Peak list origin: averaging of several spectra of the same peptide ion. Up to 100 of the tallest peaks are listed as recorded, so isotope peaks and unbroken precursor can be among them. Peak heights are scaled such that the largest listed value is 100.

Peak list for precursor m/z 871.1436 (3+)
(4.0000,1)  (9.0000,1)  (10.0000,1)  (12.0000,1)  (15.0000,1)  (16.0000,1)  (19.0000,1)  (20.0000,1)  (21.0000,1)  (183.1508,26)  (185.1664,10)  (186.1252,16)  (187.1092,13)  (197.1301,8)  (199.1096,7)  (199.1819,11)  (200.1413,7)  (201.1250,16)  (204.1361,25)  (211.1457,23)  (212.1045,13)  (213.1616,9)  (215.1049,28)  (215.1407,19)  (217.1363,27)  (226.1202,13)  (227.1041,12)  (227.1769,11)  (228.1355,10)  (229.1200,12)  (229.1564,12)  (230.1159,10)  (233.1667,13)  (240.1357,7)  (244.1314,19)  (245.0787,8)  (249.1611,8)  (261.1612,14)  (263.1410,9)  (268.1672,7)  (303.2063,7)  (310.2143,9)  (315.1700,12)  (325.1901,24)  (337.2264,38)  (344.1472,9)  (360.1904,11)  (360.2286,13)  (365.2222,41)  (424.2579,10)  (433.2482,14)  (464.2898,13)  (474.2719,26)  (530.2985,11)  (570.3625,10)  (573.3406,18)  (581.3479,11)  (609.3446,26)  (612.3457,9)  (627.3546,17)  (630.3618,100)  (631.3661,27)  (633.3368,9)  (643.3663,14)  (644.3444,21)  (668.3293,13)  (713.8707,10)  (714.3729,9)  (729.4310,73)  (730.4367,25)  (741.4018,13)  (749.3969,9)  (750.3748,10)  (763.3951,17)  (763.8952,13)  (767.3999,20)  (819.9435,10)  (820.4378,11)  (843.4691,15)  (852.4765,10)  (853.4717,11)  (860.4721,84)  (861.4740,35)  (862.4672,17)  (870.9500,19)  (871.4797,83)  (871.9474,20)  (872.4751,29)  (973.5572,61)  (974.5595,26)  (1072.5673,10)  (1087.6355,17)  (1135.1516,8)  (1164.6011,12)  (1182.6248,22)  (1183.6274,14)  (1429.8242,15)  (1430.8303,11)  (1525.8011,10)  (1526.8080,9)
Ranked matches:
1) VDEPLNVEGKTPFVILMVGVNGVGK, firm
Modifications: none
Chemical formula: C118H195N29O35S
Explained intensity: 61%
Residues the ladder does not order: V1-D2, P4-N6, E8-T11, P12-F13, G24-K25
Peak identities: 204.14 [y2]; 303.21 [y3]; 360.23 [y4]; 474.27 [y5]; 573.34 [y6]; 630.36 [y7]; 729.43 [y8]; 365.22 [y8(2+)]; 860.47 [y9]; 973.56 [y10]; 1429.82 [y14]; 215.10 [b2]; 344.15 [b3]; 668.33 [b6]; 767.40 [b7]; 713.87 [b13(2+)]; 1525.80 [b14]; 763.40 [b14(2+)]; 819.94 [b15(2+)]; 186.13 [y2-H2O]; 749.40 [b7-H2O]; 750.37 [b7-NH3]; 1164.60 [b11-H2O]; 187.11 [a2]; 183.15 [internal PL-CO]; 185.17 [internal VI-CO]; 199.11 [internal TP]; 199.18 [internal IL-CO]; 200.14 [internal LN-CO]; 201.13 [internal VE-CO]; 211.15 [internal PL]; 213.16 [internal VI]; 227.10 [internal EP]; 227.18 [internal IL]; 228.14 [internal LN]; 229.12 [internal VE]; 245.08 [internal DE]; 315.17 [internal EGK]; 325.19 [internal PLN]; 424.26 [internal PLNV]; 570.36 [internal PFVIL]; 631.37 [y7+i]; 714.37 [b13(2+)+i]; 730.44 [y8+i]; 763.90 [b14(2+)+i]; 820.44 [b15(2+)+i]; 861.47 [y9+i]; 862.47 [y9+2i]; 974.56 [y10+i]; 1430.83 [y14+i]; 1526.81 [b14+i]

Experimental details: The sample under study is from Escherichia coli. The fragmentation method was HCD.